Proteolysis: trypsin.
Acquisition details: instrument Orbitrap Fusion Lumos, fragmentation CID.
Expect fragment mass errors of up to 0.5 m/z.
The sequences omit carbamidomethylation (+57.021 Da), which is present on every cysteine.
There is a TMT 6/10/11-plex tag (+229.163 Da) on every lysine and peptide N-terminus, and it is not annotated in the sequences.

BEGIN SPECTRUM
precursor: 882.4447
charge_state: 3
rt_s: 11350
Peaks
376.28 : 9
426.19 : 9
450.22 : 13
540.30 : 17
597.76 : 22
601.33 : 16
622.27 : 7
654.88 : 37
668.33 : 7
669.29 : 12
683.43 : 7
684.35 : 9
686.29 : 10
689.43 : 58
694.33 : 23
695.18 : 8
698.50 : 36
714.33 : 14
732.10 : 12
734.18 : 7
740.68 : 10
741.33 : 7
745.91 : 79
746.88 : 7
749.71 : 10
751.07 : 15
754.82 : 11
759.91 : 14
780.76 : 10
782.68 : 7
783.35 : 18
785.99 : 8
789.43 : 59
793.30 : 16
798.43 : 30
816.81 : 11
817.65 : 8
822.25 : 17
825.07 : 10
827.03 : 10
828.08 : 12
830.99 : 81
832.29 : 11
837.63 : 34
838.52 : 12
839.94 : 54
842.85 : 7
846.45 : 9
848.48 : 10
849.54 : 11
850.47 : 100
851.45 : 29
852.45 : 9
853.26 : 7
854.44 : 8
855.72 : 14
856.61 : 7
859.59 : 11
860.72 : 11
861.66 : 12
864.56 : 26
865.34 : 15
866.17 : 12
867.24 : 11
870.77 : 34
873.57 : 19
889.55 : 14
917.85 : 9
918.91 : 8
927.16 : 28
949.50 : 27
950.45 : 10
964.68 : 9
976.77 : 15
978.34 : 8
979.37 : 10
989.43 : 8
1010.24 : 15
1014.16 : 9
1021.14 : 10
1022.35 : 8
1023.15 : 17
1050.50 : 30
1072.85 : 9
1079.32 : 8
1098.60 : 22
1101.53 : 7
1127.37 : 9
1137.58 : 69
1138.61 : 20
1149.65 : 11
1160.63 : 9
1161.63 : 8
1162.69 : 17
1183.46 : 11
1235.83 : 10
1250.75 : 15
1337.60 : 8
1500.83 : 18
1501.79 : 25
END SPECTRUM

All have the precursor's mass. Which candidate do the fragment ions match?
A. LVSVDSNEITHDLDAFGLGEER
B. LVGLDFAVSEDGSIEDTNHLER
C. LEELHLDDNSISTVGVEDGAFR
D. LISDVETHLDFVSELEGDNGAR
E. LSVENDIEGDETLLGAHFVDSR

Option C.

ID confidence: 0.99
Peak assignments: y4 450.22, b7(2+) 540.30, b3 601.33, b9(2+) 654.88, y13(2+) 669.29, y6 694.33, y6 iso1 695.18, b10(2+) 698.50, b11-H2O(2+) 745.91, b11(2+) 754.82, b12-H2O(2+) 789.43, y7 793.30, b12(2+) 798.43, b13-H2O(2+) 839.94, y8 850.47, b15(2+) 927.16, y9 949.50, y9 iso1 950.45, b6 964.68, b16(2+) 976.77, y19(2+) 1023.15, y10 1050.50, b18(2+) 1098.60, b19(2+) 1127.37, y11 1137.58, y11 iso1 1138.61, b20(2+) 1162.69, y12 1250.75, y13 1337.60